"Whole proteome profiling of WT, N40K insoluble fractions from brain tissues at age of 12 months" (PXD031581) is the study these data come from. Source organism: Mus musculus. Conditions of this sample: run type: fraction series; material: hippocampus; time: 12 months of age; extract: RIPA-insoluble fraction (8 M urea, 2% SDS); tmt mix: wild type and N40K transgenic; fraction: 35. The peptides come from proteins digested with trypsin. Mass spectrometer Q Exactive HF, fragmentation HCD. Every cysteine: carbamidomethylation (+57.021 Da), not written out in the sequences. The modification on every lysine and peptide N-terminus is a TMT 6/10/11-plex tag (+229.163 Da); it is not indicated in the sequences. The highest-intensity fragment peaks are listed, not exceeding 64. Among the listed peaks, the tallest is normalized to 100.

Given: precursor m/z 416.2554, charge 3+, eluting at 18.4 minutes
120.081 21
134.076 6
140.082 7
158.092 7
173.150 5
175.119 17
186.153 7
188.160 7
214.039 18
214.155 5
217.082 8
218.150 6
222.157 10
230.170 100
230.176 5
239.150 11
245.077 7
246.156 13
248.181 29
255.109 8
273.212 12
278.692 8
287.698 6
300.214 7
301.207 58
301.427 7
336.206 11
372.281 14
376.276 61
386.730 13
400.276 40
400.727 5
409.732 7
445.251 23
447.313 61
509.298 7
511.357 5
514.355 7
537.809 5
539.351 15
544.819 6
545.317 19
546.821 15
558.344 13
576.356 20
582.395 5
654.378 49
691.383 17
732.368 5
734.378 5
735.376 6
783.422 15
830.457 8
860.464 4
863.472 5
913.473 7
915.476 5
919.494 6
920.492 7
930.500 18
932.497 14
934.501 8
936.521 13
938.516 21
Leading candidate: AVRDEAK
Reliability: 0.99
Modifications: only the fixed ones; Formula: C48[13C]8H97N13[15N]2O16; Theoretical neutral mass: 1245.7447 Da; Precursor mass error: -0.2 ppm; Share of listed intensity explained: 54%; Measured neutral mass: 1245.744 Da
Ion assignments: internal DE-CO 217.08, cleaved tag 230.17, internal DE 245.08, a(1) 273.21, b(3)^2+ 278.69, b(1) 301.21, b(4)^2+ 336.21, a(2) 372.28, y(1) 376.28, b(2) 400.28, b(5)^2+ 400.73, y(2) 447.31, b(3)-NH3 539.35, y(3)-H2O 558.34, y(3) 576.36, b(4)-NH3 654.38, y(4) 691.38, b(5)-NH3 783.42, y(5)-NH3 830.46